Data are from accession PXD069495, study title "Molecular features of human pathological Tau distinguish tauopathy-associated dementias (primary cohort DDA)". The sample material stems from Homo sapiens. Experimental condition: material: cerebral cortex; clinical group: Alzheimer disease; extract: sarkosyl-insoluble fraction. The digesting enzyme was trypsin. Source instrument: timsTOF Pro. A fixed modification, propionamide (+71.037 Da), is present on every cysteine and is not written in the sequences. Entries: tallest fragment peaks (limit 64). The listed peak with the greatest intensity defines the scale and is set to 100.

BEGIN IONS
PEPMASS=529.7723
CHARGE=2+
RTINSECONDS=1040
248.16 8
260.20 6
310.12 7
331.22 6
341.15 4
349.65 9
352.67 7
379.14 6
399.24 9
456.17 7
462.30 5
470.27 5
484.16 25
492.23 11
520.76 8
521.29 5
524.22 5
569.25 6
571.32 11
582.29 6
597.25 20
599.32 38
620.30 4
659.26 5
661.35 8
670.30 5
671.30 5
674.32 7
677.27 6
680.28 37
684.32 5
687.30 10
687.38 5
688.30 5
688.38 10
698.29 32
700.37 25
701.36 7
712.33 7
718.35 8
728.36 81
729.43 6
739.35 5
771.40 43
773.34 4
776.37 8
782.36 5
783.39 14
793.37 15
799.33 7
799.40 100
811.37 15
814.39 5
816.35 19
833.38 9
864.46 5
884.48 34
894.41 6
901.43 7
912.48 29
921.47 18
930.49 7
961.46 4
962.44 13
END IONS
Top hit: HGDCLTLTK, probability 0.99
Modified residues: only the fixed ones
Molecular formula: C44H75N13O15S
Theoretical neutral mass: 1057.5226 Da
Precursor error: +7.0 ppm
Bond coverage: 7 of 8
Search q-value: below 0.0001
From protein: Proteasome subunit beta type-1 (PSMB1, P20618)
Peptide ends: one end was not made by the enzyme
Residues whose order the peaks leave open: T8-K9
Annotated peaks: 248.16 is y2, 310.12 is b3, 349.65 is b6 2+, 456.17 is a4, 462.30 is y4, 484.16 is b4, 520.76 is parent-H2O 2+, 569.25 is a5, 597.25 is b5, 670.30 is a6, 680.28 is b6-H2O, 698.29 is b6, 783.39 is a7, 793.37 is b7-H2O, 811.37 is b7, 864.46 is y7, 894.41 is b8-H2O, 921.47 is y8